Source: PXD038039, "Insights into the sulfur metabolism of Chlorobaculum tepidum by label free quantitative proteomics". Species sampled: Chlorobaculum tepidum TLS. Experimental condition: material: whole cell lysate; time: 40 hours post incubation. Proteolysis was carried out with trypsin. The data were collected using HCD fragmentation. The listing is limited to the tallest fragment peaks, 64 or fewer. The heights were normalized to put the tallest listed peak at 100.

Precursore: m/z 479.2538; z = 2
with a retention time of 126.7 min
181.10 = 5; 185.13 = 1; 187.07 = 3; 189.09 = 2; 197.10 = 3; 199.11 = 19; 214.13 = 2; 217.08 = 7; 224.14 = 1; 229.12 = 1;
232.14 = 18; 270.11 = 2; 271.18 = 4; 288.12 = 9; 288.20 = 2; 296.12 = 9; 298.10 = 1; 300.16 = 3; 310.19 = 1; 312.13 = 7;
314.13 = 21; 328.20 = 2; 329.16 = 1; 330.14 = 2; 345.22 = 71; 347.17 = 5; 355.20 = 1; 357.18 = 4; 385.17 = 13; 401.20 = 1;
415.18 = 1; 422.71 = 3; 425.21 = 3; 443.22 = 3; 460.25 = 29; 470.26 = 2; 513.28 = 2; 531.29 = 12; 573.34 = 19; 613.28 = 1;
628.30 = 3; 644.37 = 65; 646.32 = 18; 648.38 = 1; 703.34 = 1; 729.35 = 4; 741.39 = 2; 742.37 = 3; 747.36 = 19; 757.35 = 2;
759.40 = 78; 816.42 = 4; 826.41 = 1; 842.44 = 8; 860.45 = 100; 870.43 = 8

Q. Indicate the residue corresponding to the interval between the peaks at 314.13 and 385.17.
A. A difference of 71.04 is observed; it matches alanine (A), residue mass 71.04.

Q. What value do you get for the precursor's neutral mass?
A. 956.493 Da, i.e. (m/z − 1.00728) × 2.

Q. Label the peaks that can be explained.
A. 181.10 b2-18 | 185.13 internal AI | 187.07 internal DA | 189.09 internal TD-28 | 199.11 b2 | 214.13 internal GR | 217.08 internal TD | 229.12 internal ID | 270.11 internal TDA-18 | 271.18 y2-17 | 288.12 internal TDA | 288.20 y2 | 296.12 b3-18 | 300.16 internal DAI | 314.13 b3 | 328.20 y3-17 | 329.16 internal DGR | 345.22 y3 | 357.18 a4 | 385.17 b4 | 401.20 internal TDAI | 415.18 internal DAID | 443.22 y4-17 | 460.25 y4 | 573.34 y5 | 613.28 b6 | 644.37 y6 | 741.39 y7-18 | 742.37 y7-17 | 759.40 y7 | 826.41 b8 | 842.44 y8-18 | 860.45 y8

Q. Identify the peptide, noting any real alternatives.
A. PTDAIDGRL
P(correct): 0.99
Alternatives: -

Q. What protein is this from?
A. UDP-glucose/GDP-mannose dehydrogenase family protein (CT0227, Q8KFU4), residues 424 to 432.

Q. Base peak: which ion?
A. The m/z 860.45 peak is y8, meaning the last 8 residues (TDAIDGRL), charge 1+.

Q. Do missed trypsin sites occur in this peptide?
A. 1, namely after R8.

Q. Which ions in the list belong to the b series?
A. b2, b3, b4, b6 and b8.